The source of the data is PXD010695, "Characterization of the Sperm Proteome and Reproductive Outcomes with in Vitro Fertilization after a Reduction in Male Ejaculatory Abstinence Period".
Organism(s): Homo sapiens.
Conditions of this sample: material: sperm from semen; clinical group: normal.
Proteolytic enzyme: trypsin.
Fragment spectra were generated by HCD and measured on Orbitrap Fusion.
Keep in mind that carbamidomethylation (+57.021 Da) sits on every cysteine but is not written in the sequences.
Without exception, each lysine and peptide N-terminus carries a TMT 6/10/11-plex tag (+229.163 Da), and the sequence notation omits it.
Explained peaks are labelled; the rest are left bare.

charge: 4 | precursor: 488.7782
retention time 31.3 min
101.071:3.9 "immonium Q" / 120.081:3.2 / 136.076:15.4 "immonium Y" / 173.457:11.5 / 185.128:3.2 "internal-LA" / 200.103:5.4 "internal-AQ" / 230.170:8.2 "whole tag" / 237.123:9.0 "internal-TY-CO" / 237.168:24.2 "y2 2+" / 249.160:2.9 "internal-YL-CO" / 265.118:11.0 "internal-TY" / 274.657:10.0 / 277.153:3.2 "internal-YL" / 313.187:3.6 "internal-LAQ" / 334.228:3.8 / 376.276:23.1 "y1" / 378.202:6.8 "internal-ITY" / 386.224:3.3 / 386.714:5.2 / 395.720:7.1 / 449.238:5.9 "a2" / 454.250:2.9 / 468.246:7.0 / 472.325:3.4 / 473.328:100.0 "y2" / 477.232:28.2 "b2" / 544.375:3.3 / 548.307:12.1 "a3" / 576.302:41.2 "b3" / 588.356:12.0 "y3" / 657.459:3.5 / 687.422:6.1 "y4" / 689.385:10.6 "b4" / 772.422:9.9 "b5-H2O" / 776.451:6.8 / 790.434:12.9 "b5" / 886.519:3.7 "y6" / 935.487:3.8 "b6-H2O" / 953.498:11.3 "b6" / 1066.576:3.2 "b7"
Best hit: SCVITYLAQVDPK [99%]
Elemental formula: C82[13C]8H148N18[15N]2O25S; Monoisotopic mass: 1951.0854 Da; Precursor error: -0.9 ppm; Share of listed intensity explained: 84%; Backbone bonds with an ion: 10 of 12; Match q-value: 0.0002; Source protein: START domain-containing protein 10 (STARD10, Q9Y365); Neutral mass: 1951.084 Da